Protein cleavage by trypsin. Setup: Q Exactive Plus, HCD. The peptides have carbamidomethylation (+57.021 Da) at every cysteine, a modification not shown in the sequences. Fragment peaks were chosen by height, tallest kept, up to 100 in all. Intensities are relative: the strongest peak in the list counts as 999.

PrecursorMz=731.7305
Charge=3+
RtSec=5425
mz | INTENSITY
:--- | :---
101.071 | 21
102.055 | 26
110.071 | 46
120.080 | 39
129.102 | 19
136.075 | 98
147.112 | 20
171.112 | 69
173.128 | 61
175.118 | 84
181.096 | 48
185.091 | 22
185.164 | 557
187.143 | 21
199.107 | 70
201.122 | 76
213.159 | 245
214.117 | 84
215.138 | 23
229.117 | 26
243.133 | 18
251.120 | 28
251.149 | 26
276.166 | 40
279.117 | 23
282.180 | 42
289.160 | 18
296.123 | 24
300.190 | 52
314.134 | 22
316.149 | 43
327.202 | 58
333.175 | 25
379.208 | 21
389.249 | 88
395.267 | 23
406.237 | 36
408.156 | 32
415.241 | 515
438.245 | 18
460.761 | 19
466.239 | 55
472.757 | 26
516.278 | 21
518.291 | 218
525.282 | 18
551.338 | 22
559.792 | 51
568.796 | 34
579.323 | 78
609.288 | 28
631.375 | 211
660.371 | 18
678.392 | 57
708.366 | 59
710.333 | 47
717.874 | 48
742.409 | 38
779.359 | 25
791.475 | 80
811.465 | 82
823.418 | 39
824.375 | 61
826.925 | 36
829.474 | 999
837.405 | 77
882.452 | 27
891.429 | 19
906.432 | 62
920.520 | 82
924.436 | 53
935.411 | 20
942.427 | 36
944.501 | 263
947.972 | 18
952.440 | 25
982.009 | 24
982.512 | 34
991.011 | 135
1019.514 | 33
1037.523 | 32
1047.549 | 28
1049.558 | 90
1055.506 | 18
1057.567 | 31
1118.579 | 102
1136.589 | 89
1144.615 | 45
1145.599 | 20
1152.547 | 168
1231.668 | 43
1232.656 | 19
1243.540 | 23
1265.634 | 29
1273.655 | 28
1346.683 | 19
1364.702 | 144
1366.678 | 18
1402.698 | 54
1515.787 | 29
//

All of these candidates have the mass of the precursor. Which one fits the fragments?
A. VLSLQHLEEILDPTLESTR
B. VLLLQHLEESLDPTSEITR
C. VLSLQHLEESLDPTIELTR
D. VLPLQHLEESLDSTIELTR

C; VLSLQHLEESLDPTIELTR.

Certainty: almost certain, 99%
Ion assignments:
y7	829.474
a2	185.164
y7²⁺	415.241
y8	944.501
b2	213.159
y4	518.291
y5	631.375
b12	1364.702
y17²⁺	991.011
b10-H2O	1118.579
b9	1049.558
b10	1136.589
y3	389.249
y1	175.118
y7-H2O	811.465
b8	920.520
b7	791.475
internal LS	201.122
internal PT	199.107
internal PT-CO	171.112
internal LS-CO	173.128
b6	678.392
internal SLQH	466.239
y12	1402.698
b3	300.190
b10-H2O²⁺	559.792
internal PT-H2O	181.096
Imm-H	110.071
y10	1144.615
b11-H2O	1231.668
internal SLD	316.149
b3-H2O	282.180
y2	276.166
y14²⁺	826.925
y7-H2O²⁺	406.237
y17-H2O²⁺ iso1	982.512
b10²⁺	568.796
y13	1515.787
y11	1273.655
y18²⁺	1047.549
y8²⁺	472.757
internal HL	251.149
Imm-E	102.055
internal LD	229.117
y17-H2O²⁺	982.009
internal DPT-H2O	296.123
b4-H2O	395.267
internal TI	215.138
internal DPT	314.134
internal TI-CO	187.143
internal LQH	379.208
Imm-Q	101.071
b9-H2O²⁺	516.278
b11-NH3	1232.656
b8²⁺	460.761
b12-H2O	1346.683
internal LE	243.133
b9²⁺	525.282